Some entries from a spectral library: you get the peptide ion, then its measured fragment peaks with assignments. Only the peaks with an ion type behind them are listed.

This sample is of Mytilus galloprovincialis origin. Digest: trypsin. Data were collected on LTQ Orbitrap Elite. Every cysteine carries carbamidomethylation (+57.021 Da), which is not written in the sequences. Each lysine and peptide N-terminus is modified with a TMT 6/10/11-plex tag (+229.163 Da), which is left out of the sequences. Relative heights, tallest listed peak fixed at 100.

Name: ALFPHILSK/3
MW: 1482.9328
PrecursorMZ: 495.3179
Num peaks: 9
110.071 11 immonium H
120.081 15 immonium F
230.170 14 tag ion
301.208 8 b1
414.292 22 b2
463.310 15 y2
561.361 100 b3
576.394 15 y3
689.476 17 y4
Estimated confidence: 0.99

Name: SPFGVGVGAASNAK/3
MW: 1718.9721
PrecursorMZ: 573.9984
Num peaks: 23
120.081 10 immonium F
214.118 6 internal GVG
230.170 100 tag ion
313.187 7 internal GVGV
317.202 16 b1
376.275 47 y1
447.313 22 y2
544.329 4 y3-NH3
561.321 10 b3
561.356 11 y3
618.344 81 b4
631.364 6 y4-NH3
648.388 29 y4
689.417 21 a5
717.412 28 b5
719.426 12 y5
746.437 3 a6
772.455 4 y6-H2O
774.434 77 b6
847.483 5 y7
873.500 7 b7
928.545 4 y8-H2O
930.522 15 b8
Estimated confidence: 0.99

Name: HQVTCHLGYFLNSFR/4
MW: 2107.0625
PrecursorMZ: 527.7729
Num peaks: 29
101.070 7 immonium Q
110.071 90 immonium H
120.081 100 immonium F
133.043 8 immonium C(cam)
136.076 28 immonium Y
158.092 9 y1-NH3
175.119 18 y1
230.170 23 tag ion
233.165 23 internal FL-CO
261.159 6 internal FL
305.160 9 y2-NH3
322.186 5 y2
339.233 7 a1
367.230 15 b1
392.192 4 y3-NH3
399.144 6 internal TCH
409.219 16 y3
489.211 4 internal QVTC
495.288 24 b2
506.235 10 y4-NH3
523.262 51 y4
594.354 12 b3
636.346 22 y5
677.393 6 b4-H2O
695.399 13 b4
783.410 5 y6
827.441 7 a5
855.435 35 b5
1003.499 8 y8
Estimated confidence: 0.99